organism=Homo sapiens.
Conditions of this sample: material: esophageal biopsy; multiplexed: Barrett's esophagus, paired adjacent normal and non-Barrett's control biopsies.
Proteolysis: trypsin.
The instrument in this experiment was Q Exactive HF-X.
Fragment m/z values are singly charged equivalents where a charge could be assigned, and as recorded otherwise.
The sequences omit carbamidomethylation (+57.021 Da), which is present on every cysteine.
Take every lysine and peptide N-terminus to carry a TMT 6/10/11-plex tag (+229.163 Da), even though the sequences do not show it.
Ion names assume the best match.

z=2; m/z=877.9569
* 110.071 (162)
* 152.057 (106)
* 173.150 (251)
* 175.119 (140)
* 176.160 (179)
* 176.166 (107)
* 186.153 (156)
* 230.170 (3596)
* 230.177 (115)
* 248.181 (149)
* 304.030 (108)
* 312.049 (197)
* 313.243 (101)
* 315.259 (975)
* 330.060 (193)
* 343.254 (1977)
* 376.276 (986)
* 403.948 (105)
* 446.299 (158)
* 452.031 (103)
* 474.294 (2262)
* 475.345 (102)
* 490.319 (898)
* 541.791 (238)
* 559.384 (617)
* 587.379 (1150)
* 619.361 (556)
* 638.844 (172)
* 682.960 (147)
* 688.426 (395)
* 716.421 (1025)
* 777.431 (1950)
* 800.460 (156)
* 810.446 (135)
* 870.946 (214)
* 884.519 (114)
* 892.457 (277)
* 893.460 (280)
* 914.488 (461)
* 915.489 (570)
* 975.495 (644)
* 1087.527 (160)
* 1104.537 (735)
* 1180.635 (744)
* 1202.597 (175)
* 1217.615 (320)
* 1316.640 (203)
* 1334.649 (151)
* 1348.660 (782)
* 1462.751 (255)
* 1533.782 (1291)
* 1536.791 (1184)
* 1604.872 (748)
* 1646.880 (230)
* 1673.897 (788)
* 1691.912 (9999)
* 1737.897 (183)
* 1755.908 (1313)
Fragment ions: y1 +K = 376.276 | y2 +N = 490.319 | y3 +E = 619.361 | y5 +GT = 777.431 | y6 +D = 892.457 | b1 +L = 343.254 | b2 +M = 474.294 | b3 +I = 587.379 | b4 +E = 716.421 | y7-CH4SO = 975.495 | y8-CH4SO = 1104.537 | y9-CH4SO = 1217.615 | y10-CH4SO = 1348.660 | b6-CH4SO = 914.488 | a1 = 315.259 | a2 = 446.299 | a3 = 559.384 | a4 = 688.426 | cleaved tag = 230.170 | y6 isotope = 893.460
Best candidate: LMIEM[Oxidation]DGTENK
Probability: 99%
Formula: C68[13C]8H129N15[15N]2O25S2
Calculated mass: 1753.8996 Da
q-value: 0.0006
Protein match: Alpha-enolase (ENO1, P06733)
Residues the ladder does not order: G7-T8